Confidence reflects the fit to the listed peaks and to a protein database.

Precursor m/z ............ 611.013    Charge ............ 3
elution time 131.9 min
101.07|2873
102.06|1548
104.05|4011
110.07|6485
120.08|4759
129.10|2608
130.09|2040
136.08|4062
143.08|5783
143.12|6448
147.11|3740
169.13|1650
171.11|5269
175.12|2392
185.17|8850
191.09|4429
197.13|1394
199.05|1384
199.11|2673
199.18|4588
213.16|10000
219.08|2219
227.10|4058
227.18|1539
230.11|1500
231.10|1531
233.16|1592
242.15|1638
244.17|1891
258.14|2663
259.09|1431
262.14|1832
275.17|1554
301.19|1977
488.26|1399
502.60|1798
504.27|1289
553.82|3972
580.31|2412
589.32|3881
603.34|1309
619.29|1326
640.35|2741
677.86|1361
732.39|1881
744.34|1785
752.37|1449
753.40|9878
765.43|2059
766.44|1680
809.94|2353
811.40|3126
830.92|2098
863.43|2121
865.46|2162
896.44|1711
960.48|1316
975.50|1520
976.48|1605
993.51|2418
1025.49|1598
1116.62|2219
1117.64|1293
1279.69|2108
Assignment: VLLPEYGGTK[+57.0215]IVLEDK (likely, 70%); other (long shot, 30%)
Observed mass: 1830.017 Da
Peaks accounted for:
imm E	102.06
y1-18	129.10
y1-17	130.09
imm Y	136.08
y1	147.11
a2	185.17
b2	213.16
y2	262.14
y13^3	502.60
y4	504.27
y5	603.34
y11^2	640.35
y13^2	753.40
y14^2	809.94
y10	1116.62
y11	1279.69

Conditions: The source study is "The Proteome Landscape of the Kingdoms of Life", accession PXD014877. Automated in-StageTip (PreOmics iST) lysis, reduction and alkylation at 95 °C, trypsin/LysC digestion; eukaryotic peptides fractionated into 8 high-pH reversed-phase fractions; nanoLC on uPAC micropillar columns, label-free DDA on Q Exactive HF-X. Recorded for this sample: organism: Gallus gallus; fraction: high-pH fraction 7. Proteolysis: trypsin. Method used for fragmentation: HCD.